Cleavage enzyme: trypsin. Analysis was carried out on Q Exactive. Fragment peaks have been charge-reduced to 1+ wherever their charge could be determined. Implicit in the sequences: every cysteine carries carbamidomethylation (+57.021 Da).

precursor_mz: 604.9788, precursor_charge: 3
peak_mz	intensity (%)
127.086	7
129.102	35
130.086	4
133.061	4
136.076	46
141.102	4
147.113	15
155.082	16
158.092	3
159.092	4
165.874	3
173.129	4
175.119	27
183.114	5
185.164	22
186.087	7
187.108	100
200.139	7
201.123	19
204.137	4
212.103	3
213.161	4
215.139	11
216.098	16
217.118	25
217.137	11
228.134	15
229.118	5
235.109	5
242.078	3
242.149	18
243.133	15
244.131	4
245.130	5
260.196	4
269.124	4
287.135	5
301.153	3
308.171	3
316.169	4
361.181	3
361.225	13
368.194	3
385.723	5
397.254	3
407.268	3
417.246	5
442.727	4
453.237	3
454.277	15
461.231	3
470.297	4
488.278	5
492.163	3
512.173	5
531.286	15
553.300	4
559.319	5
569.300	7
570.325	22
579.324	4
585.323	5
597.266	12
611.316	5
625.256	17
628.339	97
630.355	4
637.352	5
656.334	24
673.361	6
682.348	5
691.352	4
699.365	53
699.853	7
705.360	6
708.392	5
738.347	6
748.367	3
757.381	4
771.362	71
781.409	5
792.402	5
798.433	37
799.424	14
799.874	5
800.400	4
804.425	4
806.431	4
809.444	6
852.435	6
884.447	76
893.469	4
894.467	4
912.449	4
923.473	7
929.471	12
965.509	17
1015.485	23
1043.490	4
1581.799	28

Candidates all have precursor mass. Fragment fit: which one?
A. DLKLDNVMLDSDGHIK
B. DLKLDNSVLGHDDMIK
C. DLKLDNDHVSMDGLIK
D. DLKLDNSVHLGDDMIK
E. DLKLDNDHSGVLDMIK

Answer: A

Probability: 0.99
Peaks accounted for: y1-H2O 129.102 | y1-NH3 130.086 | y1 147.113 | a2 201.123 | b2 229.118 | y2 260.196 | internal GHI 308.171 | y3 397.254 | y8^2 442.727 | y4 454.277 | b4 470.297 | y5 569.300 | b5 585.323 | y6 656.334 | b6 699.365 | y7 771.362 | b7-NH3 781.409 | b7 798.433 | y8 884.447 | b8-NH3 912.449 | b8 929.471 | y9 1015.485